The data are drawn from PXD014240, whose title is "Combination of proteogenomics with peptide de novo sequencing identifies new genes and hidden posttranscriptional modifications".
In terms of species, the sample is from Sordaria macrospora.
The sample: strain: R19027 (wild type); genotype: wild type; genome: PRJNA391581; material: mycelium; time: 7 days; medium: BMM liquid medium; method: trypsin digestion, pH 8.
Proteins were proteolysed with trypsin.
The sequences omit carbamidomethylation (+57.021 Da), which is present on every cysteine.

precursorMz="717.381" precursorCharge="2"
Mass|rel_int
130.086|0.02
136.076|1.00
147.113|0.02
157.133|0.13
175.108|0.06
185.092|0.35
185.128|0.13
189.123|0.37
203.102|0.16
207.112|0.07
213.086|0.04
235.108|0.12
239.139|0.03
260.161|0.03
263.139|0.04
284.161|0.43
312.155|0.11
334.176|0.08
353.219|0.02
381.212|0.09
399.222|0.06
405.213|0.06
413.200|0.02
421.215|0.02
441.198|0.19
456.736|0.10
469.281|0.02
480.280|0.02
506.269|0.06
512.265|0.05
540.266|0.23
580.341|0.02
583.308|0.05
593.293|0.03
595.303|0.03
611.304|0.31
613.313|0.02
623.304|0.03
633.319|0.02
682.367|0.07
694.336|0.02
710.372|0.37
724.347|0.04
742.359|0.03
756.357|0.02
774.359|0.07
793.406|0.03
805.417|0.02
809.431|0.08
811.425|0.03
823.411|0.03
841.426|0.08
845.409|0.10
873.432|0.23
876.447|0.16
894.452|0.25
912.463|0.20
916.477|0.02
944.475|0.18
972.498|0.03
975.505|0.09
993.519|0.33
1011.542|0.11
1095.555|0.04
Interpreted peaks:
* 189.123 = y2
* 260.161 = y3
* 203.102 = b2
* 399.222 = b4
* 613.313 = b6
* 742.359 = b7
* 841.426 = b8
* 912.463 = b9
* 1011.542 = b10
* 405.213 = y4-H2O
* 185.092 = b2-H2O
* 284.161 = b3-H2O
* 381.212 = b4-H2O
* 595.303 = b6-H2O
* 724.347 = b7-H2O
* 823.411 = b8-H2O
* 894.452 = b9-H2O
* 993.519 = b10-H2O
* 175.108 = a2
* 157.133 = internal AL-CO
* 185.128 = internal AL
* 207.112 = internal YA-CO
* 213.086 = internal PD
* 235.108 = internal YA
* 263.139 = internal VY
* 312.155 = internal VPD
* 334.176 = internal AVY
* 413.200 = internal TVPD
* 441.198 = internal PDVE
* 540.266 = internal PDVEV
* 611.304 = internal PDVEVA
* 136.076 = immonium Y
Assignment: TTVPDVEVAVYALG
Estimated confidence: 0.98
Mods: none; Calculated mass: 1432.7450 Da; Share of listed intensity explained: 71%; Bonds covered: 9 of 13; Species: Sordaria macrospora